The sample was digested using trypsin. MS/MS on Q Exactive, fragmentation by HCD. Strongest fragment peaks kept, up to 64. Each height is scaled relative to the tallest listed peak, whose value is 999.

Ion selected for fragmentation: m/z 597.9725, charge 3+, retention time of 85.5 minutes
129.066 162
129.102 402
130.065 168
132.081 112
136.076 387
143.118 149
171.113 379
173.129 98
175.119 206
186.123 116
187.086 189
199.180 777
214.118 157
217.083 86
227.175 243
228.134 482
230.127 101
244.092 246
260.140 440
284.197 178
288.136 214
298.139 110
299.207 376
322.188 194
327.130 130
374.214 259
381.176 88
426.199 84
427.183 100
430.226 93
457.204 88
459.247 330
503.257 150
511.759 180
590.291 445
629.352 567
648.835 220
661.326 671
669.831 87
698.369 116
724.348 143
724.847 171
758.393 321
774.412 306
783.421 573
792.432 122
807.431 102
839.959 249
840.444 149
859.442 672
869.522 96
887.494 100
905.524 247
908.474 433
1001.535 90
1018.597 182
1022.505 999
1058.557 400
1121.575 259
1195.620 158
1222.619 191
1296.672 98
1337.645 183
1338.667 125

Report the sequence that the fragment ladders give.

The precursor has m/z 597.9725 and charge 3+, which gives a neutral mass of 1790.896 Da.

With water plus a proton (19.018) as the starting point, the y ladder from the C-terminus reads:
y1 175.119: +156.101 = R
y2 322.188: +147.069 = F
y3 459.247: +137.059 = H
y5 629.352: +170.105 = a gap that fits A + V, or G + L/I (order open)
y6 758.393: +129.041 = E
y7 859.442: +101.049 = T
y8 1022.505: +163.063 = Y
y9 1121.575: +99.070 = V
y10 1222.619: +101.044 = T
y11 1337.645: +115.026 = D
From the last y ion up to MH+: 454.26 = an unread stretch

The b ladder begins at 1.007 (a proton) and is read from the N-terminus:
b2 171.113: +170.106 = a gap that fits A + V, or G + L/I (order open)
b3 228.134: +57.021 = G

Between the cleavages of b 228.134 and y 1337.645, by the precursor mass: 227.13 = a gap that fits A + R, or L/I + N, or Q + V (order open)

The steps fix [170.106]G[227.13]DTVYTE[170.105]HFR, where a mass stands for residues that they leave open.

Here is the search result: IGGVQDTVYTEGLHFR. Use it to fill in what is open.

Gap 170.106 -> IG (170.106)
Gap 227.13 -> VQ (227.127)
Gap 170.105 -> GL (170.106)
Total: 1790.895 Da calculated, 1790.896 Da from the precursor.

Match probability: 99%
Peak identities:
  136.076 Imm-Y
  143.118 a2
  171.113 b2
  175.119 y1
  214.118 internal GGV
  228.134 b3
  230.127 y3^2
  322.188 y2
  430.226 y7^2
  459.247 y3
  511.759 y8^2
  629.352 y5
  724.348 y12-H2O^2
  724.847 y12-NH3^2
  758.393 y6
  859.442 y7
  1022.505 y8
  1121.575 y9
  1222.619 y10
  1337.645 y11